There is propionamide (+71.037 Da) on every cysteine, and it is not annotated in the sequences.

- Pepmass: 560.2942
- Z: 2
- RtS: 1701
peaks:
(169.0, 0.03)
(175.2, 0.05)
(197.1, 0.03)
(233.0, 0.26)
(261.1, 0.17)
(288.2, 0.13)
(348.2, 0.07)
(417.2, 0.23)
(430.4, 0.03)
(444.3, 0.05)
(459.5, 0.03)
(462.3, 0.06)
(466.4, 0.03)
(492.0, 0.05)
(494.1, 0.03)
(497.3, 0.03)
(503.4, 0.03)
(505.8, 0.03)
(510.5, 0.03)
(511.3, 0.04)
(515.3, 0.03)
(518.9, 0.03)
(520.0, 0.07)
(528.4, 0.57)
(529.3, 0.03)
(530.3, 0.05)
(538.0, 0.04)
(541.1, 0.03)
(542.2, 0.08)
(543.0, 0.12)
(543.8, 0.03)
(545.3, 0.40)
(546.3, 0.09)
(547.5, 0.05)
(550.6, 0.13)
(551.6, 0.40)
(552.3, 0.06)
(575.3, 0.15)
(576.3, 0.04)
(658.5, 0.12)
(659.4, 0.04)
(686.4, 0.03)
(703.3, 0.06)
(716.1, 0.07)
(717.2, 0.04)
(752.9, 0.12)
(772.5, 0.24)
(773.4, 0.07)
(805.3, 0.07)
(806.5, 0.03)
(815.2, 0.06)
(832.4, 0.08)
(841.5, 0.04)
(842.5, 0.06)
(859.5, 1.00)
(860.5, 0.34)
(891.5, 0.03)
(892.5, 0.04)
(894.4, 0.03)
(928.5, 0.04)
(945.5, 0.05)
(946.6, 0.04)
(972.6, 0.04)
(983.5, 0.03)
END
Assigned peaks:
175.2 → y1
288.2 → y2
417.2 → y3
545.3 → y4
658.5 → y5
772.5 → y6
859.5 → y7
972.6 → y8
261.1 → b2
348.2 → b3
462.3 → b4
575.3 → b5
703.3 → b6
832.4 → b7
945.5 → b8
841.5 → y7-H2O
842.5 → y7-NH3
444.3 → b4-H2O
686.4 → b6-NH3
928.5 → b8-NH3
233.0 → a2
551.6 → prec-H2O²⁺
546.3 → y4 13C
576.3 → b5 13C
659.4 → y5 13C
773.4 → y6 13C
860.5 → y7 13C
Proposed peptide: M(+15.99)ISNIQEIR
Estimated probability: 99%
Also possible: none in contention
Elemental formula: C46H82N14O16S | Explained intensity: 66% | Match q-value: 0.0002 | Neutral mass: 1118.574 Da | Order not fixed by the main ion series: none

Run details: Recorded for this sample: run type: fraction series; organism: Methanosaeta and Candidatus Velamenicoccus archaeovorus (enrichment culture); material: cells; medium: methanogenic medium with limonene as carbon source; extract: 10 000 S pellet (10kS cells); fraction: gel slice 02. Protease used: trypsin. Instrument: LTQ Orbitrap Velos; fragmentation: CID. Fragments were measured at unit resolution, so match them within 0.5 m/z.